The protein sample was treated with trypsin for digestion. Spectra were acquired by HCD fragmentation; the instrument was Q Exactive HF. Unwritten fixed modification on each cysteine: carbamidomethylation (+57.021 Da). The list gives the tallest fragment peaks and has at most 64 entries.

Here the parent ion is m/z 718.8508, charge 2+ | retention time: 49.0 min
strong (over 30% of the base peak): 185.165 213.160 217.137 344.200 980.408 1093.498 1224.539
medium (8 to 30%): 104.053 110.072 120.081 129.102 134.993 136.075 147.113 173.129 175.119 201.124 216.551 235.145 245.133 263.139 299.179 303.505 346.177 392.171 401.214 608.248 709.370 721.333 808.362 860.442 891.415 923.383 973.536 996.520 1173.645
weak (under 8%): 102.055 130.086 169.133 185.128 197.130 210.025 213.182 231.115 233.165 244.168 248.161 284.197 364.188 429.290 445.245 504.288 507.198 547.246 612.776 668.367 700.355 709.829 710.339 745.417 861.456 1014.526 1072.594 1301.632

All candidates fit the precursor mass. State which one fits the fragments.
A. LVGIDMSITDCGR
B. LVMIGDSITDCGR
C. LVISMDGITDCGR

Candidate B. b and y ions with a match: 9 for A, 14 for B and 8 for C.

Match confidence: firm
Fragment assignments: y1 +R at 175.119; y3 +CG at 392.171; y4 +D at 507.198; y5 +T at 608.248; y6 +I at 721.333; y7 +S at 808.362; y8 +D at 923.383; y9 +G at 980.408; y10 +I at 1093.498; y10(2+) at 547.246; y11 +M at 1224.539; y11(2+) at 612.776; b2 +LV at 213.160; b3 +M at 344.200; a2 at 185.165; precursor-NH3(2+) at 710.339; int SI-CO at 173.129; int SI at 201.124; int MI-CO at 217.137; int VM at 231.115; int MI at 245.133; imm M at 104.053